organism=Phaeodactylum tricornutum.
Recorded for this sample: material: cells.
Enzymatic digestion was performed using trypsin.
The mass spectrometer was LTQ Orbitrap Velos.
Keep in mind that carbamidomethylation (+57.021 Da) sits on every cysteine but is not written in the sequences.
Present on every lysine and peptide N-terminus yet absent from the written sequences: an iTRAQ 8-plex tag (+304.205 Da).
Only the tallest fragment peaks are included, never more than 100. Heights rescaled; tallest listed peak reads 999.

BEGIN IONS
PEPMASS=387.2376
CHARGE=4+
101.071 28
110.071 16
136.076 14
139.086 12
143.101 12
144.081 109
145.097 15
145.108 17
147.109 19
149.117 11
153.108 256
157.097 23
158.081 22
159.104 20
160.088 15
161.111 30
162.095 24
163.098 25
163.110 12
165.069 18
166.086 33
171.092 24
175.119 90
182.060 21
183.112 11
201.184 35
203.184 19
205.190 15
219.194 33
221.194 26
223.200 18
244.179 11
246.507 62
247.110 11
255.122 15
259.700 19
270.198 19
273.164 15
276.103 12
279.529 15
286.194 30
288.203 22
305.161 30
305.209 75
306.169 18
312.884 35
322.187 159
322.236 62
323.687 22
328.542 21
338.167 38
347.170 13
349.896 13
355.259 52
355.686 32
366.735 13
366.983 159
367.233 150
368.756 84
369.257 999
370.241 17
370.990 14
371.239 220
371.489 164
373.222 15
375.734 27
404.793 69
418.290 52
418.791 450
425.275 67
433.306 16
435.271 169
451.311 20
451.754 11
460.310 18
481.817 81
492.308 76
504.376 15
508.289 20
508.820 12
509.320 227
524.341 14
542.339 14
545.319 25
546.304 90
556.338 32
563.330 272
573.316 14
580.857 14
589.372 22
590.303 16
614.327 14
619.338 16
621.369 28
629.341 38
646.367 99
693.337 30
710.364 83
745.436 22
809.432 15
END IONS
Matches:
* KVM[+15.9949]QLFR 99%
Elemental formula: C56[13C]14H120N18[15N]2O16S
Theoretical neutral mass: 1544.9322 Da
Precursor mass error: -7.1 ppm
Bond coverage: 6 of 6
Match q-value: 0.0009
Precursor neutral mass: 1544.921 Da
Residues whose order the peaks leave open: none
Marked peaks: 175.119 is y1, 322.187 is y2, 435.271 is y3, 563.330 is y4, 710.364 is y5, 355.686 is y5(2+), 809.432 is y6, 369.257 is b1(2+), 418.791 is b2(2+), 492.308 is b3(2+), 556.338 is b4(2+), 305.161 is y2-NH3, 545.319 is y4-H2O, 546.304 is y4-NH3, 646.367 is y5-CH4SO, 693.337 is y5-NH3, 323.687 is y5-CH4SO(2+), 347.170 is y5-NH3(2+), 745.436 is y6-CH4SO, 371.239 is parent-CH4SO(4+), 247.110 is int VM[+15.9949], 276.103 is int M[+15.9949]Q, 101.071 is Q immonium, 371.489 is parent-CH4SO(4+) M+1